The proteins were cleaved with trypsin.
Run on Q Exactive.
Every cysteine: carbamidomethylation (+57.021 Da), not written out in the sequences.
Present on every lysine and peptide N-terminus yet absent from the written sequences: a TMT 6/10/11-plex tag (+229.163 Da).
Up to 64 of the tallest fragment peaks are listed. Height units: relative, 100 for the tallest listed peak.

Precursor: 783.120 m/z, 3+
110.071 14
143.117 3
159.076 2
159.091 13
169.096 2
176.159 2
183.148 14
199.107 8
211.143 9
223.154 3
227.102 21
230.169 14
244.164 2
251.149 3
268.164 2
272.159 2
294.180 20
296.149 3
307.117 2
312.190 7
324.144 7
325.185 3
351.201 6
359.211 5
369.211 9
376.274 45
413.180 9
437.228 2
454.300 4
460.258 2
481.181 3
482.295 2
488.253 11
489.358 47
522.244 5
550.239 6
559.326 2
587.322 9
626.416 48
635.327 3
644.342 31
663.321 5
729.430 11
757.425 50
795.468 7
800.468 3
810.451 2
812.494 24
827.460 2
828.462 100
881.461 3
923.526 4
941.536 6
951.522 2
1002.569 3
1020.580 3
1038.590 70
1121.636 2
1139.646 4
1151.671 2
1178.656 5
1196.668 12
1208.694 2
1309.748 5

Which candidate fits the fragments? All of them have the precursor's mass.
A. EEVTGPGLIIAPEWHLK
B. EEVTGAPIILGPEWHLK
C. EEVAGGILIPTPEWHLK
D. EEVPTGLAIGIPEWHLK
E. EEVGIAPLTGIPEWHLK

Answer E: EEVGIAPLTGIPEWHLK.

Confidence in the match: 0.99
Fragment ions: 828.462 -> b6, 1038.590 -> b8, 757.425 -> b5, 626.416 -> y3, 489.358 -> y2, 376.274 -> y1, 644.342 -> b4, 812.494 -> y4, 227.102 -> int PE, 294.180 -> int PLT-H2O, 230.169 -> cleaved tag, 183.148 -> int PL-CO, 110.071 -> immonium H, 159.091 -> immonium W, 1196.668 -> b10, 729.430 -> a5, 488.253 -> b2, 587.322 -> b3, 369.211 -> int PLTG, 211.143 -> int PL, 413.180 -> int PEW, 199.107 -> int PE-CO, 795.468 -> y4-NH3, 324.144 -> int WH, 312.190 -> int PLT, 941.536 -> y5, 550.239 -> int PEWH, 359.211 -> b1, 1309.748 -> b11, 1178.656 -> b10-H2O, 663.321 -> int PEWHL, 1139.646 -> b9, 923.526 -> y5-H2O, 296.149 -> int WH-CO, 1020.580 -> b8-H2O, 251.149 -> int HL, 800.468 -> a6, 223.154 -> int HL-CO, 1151.671 -> y7, 810.451 -> b6-H2O, 169.096 -> int AP, 559.326 -> a3, 159.076 -> int TG, 268.164 -> int GIP, 482.295 -> int PLTGI, 272.159 -> int LTG, 460.258 -> a2, 1208.694 -> y8, 437.228 -> int WHL, 1121.636 -> b9-H2O